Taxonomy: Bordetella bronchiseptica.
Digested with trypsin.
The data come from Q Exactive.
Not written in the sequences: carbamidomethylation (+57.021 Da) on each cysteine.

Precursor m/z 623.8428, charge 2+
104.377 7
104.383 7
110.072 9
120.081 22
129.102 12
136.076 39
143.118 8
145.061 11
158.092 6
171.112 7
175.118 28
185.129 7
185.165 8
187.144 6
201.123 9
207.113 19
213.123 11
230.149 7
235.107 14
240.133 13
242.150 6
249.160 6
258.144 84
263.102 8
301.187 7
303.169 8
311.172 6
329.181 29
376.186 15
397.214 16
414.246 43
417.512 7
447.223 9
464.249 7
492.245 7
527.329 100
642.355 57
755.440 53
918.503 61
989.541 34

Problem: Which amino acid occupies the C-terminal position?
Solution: R, arginine.

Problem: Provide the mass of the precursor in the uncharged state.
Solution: (m/z − 1.00728) × 2 = 1245.671 Da.

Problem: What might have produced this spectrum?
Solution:
#1 SGLAYLDLPAAR (99%)

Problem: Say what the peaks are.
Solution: {"527.329": "y5", "258.144": "b3", "918.503": "y8", "642.355": "y6", "755.440": "y7", "414.246": "y4", "136.076": "imm Y", "989.541": "y9", "329.181": "b4", "175.118": "y1", "207.113": "int. AY-CO", "397.214": "y4-NH3", "235.107": "int. AY", "240.133": "b3-H2O", "145.061": "b2", "143.118": "int. GL-CO", "301.187": "a4", "171.112": "int. GL", "185.129": "int. LA", "230.149": "a3", "464.249": "a5", "492.245": "b5", "158.092": "y1-NH3", "242.150": "int. GLA", "311.172": "b4-H2O"}

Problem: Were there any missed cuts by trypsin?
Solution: No.

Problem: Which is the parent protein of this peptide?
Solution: 3-phosphoshikimate 1-carboxyvinyltransferase (aroA, Q9RND7), residues 2 to 13.